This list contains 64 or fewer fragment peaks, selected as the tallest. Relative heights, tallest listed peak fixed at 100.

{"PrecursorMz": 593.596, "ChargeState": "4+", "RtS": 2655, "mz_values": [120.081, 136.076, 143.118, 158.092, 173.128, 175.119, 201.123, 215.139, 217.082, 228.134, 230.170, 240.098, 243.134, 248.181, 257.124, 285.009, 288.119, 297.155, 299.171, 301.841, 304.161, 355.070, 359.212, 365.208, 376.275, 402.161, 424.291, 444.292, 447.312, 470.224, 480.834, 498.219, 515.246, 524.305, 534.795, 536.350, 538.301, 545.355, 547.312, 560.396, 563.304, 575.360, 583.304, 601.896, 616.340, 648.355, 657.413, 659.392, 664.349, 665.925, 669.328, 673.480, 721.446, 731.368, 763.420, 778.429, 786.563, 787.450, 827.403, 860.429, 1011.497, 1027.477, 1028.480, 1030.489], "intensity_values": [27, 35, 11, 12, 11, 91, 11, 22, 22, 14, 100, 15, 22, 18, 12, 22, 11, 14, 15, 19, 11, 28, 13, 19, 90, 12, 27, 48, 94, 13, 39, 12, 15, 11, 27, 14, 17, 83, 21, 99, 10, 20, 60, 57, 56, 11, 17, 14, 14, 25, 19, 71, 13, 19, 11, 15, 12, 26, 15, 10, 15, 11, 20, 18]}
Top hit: LEEQGGVTVQQIEINK[TMT6plex]K[TMT6plex]
ID confidence: high, 90%
Mods: a TMT 6/10/11-plex tag on K16 and a TMT 6/10/11-plex tag on K17; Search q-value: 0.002; Protein: Paramyosin (A0A286QYA2); Protein positions: 72-88; Neutral mass: 2370.355 Da; Residues the ladder does not order: L1-E2, E3-Q10, N15-K16
Explained peaks: [(215.139, "a2"), (230.170, "tag ion"), (243.134, "b2"), (376.275, "y1"), (424.291, "y3^2"), (480.834, "y4^2"), (536.350, "y5-H2O^2"), (545.355, "y5^2"), (601.896, "y6^2"), (657.413, "y7-NH3^2"), (665.925, "y7^2"), (721.446, "y8-NH3^2")]

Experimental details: Species: Haliotis discus hannai. Conditions of this sample: run type: fraction series; material: cerebral ganglion; time of day: 00:00 (group D) and 12:00 (group L) mixed in TMT set. Digest: trypsin. Fragmentation was carried out by HCD, with LTQ FT as the instrument.